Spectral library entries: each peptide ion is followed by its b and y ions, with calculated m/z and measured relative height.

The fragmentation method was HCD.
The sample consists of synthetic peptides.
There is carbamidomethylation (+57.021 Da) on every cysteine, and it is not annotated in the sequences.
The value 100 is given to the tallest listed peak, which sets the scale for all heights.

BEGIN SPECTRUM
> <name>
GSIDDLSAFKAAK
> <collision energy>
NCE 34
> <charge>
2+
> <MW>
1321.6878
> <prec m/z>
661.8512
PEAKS
145.061=18 <b(2)>
147.113=28 <y(1)>
218.150=23 <y(2)>
258.145=9 <b(3)>
289.187=41 <y(3)>
361.713=2 <y(7)^2>
373.172=18 <b(4)>
417.282=39 <y(4)>
475.769=9 <y(9)^2>
488.199=17 <b(5)>
533.282=21 <y(10)^2>
564.350=33 <y(5)>
589.824=18 <y(11)^2>
601.283=4 <b(6)>
633.340=6 <y(12)^2>
635.388=37 <y(6)>
688.315=1 <b(7)>
722.420=100 <y(7)>
759.352=2 <b(8)>
835.504=36 <y(8)>
906.420=1 <b(9)>
950.531=40 <y(9)>
1065.557=75 <y(10)>
1105.552=4 <b(11)>
1176.589=3 <b(12)>
1178.642=5 <y(11)>
END SPECTRUM

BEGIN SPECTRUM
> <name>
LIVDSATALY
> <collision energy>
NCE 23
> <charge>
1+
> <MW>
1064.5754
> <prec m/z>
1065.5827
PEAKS
227.175=1 <b(2)>
326.244=1 <b(3)>
441.271=4 <b(4)>
467.250=2 <y(4)>
528.303=5 <b(5)>
538.287=2 <y(5)>
599.340=18 <b(6)>
625.319=2 <y(6)>
700.388=24 <b(7)>
740.346=3 <y(7)>
771.425=100 <b(8)>
839.415=4 <y(8)>
884.509=84 <b(9)>
END SPECTRUM

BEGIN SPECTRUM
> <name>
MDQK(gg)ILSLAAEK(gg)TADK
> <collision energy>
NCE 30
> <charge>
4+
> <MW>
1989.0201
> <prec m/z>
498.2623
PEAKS
147.113=39 <y(1)>
247.075=24 <b(2)>
262.140=27 <y(2)>
309.139=14 <b(4)^2>
333.177=19 <y(3)>
338.685=6 <y(5)^2>
365.681=15 <b(5)^2>
375.133=23 <b(3)>
403.206=7 <y(6)^2>
434.225=64 <y(4)>
438.725=32 <y(7)^2>
465.739=9 <b(7)^2>
474.243=58 <y(8)^2>
530.785=28 <y(9)^2>
553.291=4 <b(13)^3>
574.301=40 <y(10)^2>
615.312=9 <b(15)^3>
617.271=57 <b(4)>
620.334=6 <y(15)^3>
630.843=27 <y(11)^2>
676.362=45 <y(5)>
730.355=65 <b(5)>
805.405=56 <y(6)>
843.439=5 <b(6)>
876.442=91 <y(7)>
930.471=12 <b(7)>
947.479=100 <y(8)>
1060.563=12 <y(9)>
1147.595=11 <y(10)>
END SPECTRUM

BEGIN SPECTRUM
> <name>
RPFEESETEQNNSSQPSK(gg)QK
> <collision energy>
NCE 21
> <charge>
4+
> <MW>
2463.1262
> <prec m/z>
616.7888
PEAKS
254.161=4 <b(2)>
351.201=12 <y(5)^2>
373.677=5 <b(6)^2>
401.230=4 <b(3)>
438.198=10 <b(7)^2>
488.722=13 <b(8)^2>
530.272=8 <b(4)>
530.589=8 <y(13)^3>
553.243=7 <b(9)^2>
559.283=4 <y(9)^2>
602.614=2 <y(15)^3>
616.305=100 <y(10)^2>
617.273=43 <b(10)^2>
659.315=16 <b(5)>
674.294=3 <b(11)^2>
680.334=29 <y(11)^2>
701.394=46 <y(5)>
744.856=24 <y(12)^2>
746.347=11 <b(6)>
774.832=3 <b(13)^2>
795.379=44 <y(13)^2>
818.348=3 <b(14)^2>
829.453=5 <y(6)>
859.901=7 <y(14)^2>
875.389=22 <b(7)>
903.417=8 <y(15)^2>
967.938=3 <y(16)^2>
976.437=5 <b(8)>
END SPECTRUM

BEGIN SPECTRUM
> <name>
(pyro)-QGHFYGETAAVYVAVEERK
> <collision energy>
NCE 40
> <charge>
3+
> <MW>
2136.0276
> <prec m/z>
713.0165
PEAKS
147.113=34 <y(1)>
303.214=18 <y(2)>
306.120=55 <b(3)>
330.687=5 <y(5)^2>
366.206=7 <y(6)^2>
432.257=31 <y(3)>
452.185=6 <b(8)^2>
453.188=63 <b(4)>
561.299=21 <y(4)>
616.251=44 <b(5)>
660.367=29 <y(5)>
673.273=22 <b(6)>
731.405=100 <y(6)>
802.315=39 <b(7)>
830.473=44 <y(7)>
903.363=24 <b(8)>
974.400=34 <b(9)>
993.536=53 <y(8)>
1045.437=56 <b(10)>
1092.605=13 <y(9)>
1144.506=10 <b(11)>
1163.642=8 <y(10)>
END SPECTRUM

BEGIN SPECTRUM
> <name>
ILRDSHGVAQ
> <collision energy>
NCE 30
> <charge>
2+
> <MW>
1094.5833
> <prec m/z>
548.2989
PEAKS
147.076=37 <y(1)>
218.114=35 <y(2)>
227.175=2 <b(2)>
317.182=2 <y(3)>
361.701=8 <b(6)^2>
374.203=5 <y(4)>
383.277=2 <b(3)>
390.212=100 <b(7)^2>
439.746=76 <b(8)^2>
475.264=73 <b(9)^2>
491.757=3 <y(9)^2>
498.303=7 <b(4)>
511.262=2 <y(5)>
585.336=3 <b(5)>
598.294=2 <y(6)>
722.394=18 <b(6)>
779.416=13 <b(7)>
869.422=4 <y(8)>
878.484=26 <b(8)>
949.521=15 <b(9)>
982.506=1 <y(9)>
END SPECTRUM